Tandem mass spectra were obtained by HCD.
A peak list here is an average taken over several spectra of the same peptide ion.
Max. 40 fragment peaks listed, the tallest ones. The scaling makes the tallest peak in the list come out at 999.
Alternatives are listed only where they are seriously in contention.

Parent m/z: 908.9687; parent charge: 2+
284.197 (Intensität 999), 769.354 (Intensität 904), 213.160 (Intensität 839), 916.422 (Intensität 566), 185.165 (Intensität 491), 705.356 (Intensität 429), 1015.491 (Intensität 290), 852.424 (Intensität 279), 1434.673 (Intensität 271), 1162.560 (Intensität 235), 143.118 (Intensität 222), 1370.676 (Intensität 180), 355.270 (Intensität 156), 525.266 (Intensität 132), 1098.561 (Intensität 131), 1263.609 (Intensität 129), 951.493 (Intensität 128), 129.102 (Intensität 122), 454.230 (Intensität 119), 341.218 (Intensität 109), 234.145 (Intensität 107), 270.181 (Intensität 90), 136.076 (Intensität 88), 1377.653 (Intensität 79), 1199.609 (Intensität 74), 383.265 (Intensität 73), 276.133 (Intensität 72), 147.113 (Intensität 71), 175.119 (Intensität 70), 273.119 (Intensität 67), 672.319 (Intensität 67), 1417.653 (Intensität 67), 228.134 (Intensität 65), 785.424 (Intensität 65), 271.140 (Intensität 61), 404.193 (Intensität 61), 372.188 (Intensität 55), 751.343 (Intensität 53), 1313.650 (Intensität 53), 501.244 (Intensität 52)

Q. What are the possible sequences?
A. LVAVGNTFVFPM[+15.9949]AGYSK (prob. 0.99)

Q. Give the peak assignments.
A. y1 (147.113), y2 (234.145), y4 (454.230), y5 (525.266), y7 (769.354), y8 (916.422), y9 (1015.491), y10 (1162.560), y11 (1263.609), y12 (1377.653), y13 (1434.673), y16(2+) (852.424), b2 (213.160), b3 (284.197), b4 (383.265), y1-H2O (129.102), y7-CH4SO (705.356), y7-H2O (751.343), y9-CH4SO (951.493), y10-CH4SO (1098.561), y11-CH4SO (1199.609), y12-CH4SO (1313.650), y13-CH4SO (1370.676), y13-NH3 (1417.653), b8-NH3 (785.424), a2 (185.165), a4 (355.270), int AVG (228.134), int VAV (270.181), int VGN (271.140), int GNT (273.119), int VGNT (372.188), immonium Y (136.076)

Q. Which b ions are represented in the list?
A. b2, b3 and b4.